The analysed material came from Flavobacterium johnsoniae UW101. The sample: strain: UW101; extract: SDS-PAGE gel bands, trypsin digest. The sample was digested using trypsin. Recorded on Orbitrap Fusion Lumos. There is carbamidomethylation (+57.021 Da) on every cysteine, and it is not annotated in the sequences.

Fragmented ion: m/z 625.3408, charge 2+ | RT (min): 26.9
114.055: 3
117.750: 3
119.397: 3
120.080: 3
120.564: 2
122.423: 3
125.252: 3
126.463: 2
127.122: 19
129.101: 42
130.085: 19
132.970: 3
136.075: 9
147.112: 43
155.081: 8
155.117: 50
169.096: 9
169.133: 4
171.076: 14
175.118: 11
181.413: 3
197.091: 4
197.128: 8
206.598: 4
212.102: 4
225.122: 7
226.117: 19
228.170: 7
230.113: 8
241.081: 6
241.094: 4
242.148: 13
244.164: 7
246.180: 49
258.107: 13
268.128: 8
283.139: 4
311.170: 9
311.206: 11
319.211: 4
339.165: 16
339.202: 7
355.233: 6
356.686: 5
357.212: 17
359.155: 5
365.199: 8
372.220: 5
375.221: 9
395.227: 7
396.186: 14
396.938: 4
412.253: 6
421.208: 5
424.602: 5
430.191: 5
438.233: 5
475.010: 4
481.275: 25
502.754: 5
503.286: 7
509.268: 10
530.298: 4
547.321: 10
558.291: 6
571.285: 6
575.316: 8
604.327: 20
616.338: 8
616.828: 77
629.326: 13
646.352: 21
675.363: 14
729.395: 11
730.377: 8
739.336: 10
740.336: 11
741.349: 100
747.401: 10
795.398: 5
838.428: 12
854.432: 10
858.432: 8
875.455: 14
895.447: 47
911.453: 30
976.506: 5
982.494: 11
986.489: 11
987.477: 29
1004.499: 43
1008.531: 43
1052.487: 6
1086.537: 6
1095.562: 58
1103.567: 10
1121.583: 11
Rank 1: [Delta:H(2)C(2)]-KSLGYATQEVK [high, 90%]
PTMs: an acetaldehyde adduct on the N-terminus
Calculated monoisotopic mass: 1248.6714 Da
Precursor error: -3.5 ppm
Species: Flavobacterium johnsoniae
Observed mass: 1248.667 Da
Explained peaks: 127.12 [a1] | 129.10 [y1-H2O] | 130.09 [y1-NH3] | 136.08 [imm. Y] | 147.11 [y1] | 155.12 [b1] | 212.10 [internal TQ-H2O] | 225.12 [b2-NH3] | 228.17 [y2-H2O] | 230.11 [internal TQ] | 242.15 [b2] | 246.18 [y2] | 258.11 [internal QE] | 355.23 [b3] | 357.21 [y3-H2O] | 359.16 [internal TQE] | 365.20 [b7-H2O++] | 375.22 [y3] | 395.23 [b4-NH3] | 412.25 [b4] | 421.21 [internal SLGY] | 430.19 [internal ATQE] | 438.23 [b8++] | 502.75 [b9++] | 547.32 [a5] | 558.29 [b5-NH3] | 575.32 [b5] | 604.33 [y5] | 616.34 [parent-H2O++] | 616.83 [parent-NH3++] | 629.33 [b6-NH3] | 646.35 [b6] | 675.36 [y6] | 729.40 [b7-H2O] | 730.38 [b7-NH3] | 747.40 [b7] | 838.43 [y7] | 858.43 [b8-NH3] | 875.46 [b8] | 895.45 [y8] | 976.51 [a9] | 986.49 [b9-H2O] | 987.48 [b9-NH3] | 1004.50 [b9] | 1008.53 [y9] | 1086.54 [b10-NH3] | 1095.56 [y10] | 1103.57 [b10]